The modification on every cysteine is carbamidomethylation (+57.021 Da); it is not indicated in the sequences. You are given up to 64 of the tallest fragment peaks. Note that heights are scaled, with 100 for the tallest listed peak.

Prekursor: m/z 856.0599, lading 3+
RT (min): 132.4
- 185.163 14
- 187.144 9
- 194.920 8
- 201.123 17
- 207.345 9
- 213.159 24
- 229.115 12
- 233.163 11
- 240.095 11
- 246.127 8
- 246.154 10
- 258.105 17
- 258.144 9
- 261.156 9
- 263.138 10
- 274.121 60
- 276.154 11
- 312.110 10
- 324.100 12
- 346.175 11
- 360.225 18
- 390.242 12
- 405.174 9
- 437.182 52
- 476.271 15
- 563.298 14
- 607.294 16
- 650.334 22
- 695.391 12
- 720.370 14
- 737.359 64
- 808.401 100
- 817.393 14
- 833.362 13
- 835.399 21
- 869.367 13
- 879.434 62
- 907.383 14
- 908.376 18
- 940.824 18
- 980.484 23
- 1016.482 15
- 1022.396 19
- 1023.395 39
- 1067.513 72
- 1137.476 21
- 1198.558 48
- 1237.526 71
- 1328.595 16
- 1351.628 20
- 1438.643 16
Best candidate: LCYVALDFEQEMSTAASSSSLEK, probability 99%
Modifications: only the fixed ones
Explained intensity: 63%
Bond coverage: 15 of 22
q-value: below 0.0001
Measured neutral mass: 2565.158 Da
Residues whose order the peaks leave open: L1-C2, V4-A5, F8-E11, S20-L21, E22-K23
Fragment assignments: {"int(SL)": 201.123, "int(LD)": 229.115, "int(EQ-H2O)": 240.095, "a2": 246.127, "int(EQ)": 258.105, "y2-H2O": 258.144, "int(YV)": 263.138, "b2": 274.121, "y2": 276.154, "int(CY)": 324.100, "int(FEQ)": 405.174, "b3": 437.182, "y4": 476.271, "y5": 563.298, "b5": 607.294, "y6": 650.334, "b6": 720.370, "y7": 737.359, "y8": 808.401, "b7-H2O": 817.393, "b7": 835.399, "y9": 879.434, "y10": 980.484, "y11": 1067.513, "y12": 1198.558, "y14-NH3": 1438.643}

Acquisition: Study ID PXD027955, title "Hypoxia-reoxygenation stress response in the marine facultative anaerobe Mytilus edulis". The sample was sourced from Mytilus edulis. Conditions of this sample: material: digestive gland mitochondria; extract: phosphoprotein enrichment; treatment: hypoxia-reoxygenation (10 min anoxia, 15 min reoxygenation). The proteins were cleaved with trypsin. Instrument used: Q Exactive.